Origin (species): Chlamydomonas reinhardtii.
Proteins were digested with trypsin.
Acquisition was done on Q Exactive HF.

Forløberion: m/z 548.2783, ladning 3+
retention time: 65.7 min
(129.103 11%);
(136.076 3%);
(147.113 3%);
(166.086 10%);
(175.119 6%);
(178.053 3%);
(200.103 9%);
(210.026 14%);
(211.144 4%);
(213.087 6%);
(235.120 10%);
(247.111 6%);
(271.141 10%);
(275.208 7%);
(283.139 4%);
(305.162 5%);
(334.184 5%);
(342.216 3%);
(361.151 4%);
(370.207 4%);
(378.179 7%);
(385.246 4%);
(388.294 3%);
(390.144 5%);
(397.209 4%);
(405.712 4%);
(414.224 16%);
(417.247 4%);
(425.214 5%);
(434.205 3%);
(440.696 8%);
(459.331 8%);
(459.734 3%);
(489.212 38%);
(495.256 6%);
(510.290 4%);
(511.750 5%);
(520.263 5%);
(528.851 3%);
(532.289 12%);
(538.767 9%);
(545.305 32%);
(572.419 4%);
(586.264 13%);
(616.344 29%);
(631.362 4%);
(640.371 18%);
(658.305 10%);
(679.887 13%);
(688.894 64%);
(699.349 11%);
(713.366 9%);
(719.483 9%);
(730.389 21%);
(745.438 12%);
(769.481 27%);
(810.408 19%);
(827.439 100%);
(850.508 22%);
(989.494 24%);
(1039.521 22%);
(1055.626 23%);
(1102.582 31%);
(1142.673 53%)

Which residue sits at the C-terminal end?
Arginine [R].

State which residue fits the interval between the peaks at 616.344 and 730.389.
Gap 114.045: asparagine (N), residue mass 114.043.

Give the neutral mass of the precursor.
Mass (neutral) 1641.813 Da, computed as (m/z − 1.00728) × 3.

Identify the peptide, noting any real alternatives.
{"GAAAVYAPDPNAGALER": "99%"}

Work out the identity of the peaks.
immonium Y at 136.076, y1 at 175.119, b3 at 200.103, b4 at 271.141, internal PNA at 283.139, a5 at 342.216, b5 at 370.207, y8-NH3^2 at 405.712, y8^2 at 414.224, y3 at 417.247, y10-NH3^2 at 511.750, y10^2 at 520.263, y5 at 545.305, y6 at 616.344, y7-NH3 at 713.366, y7 at 730.389, y8-NH3 at 810.408, y8 at 827.439, y10 at 1039.521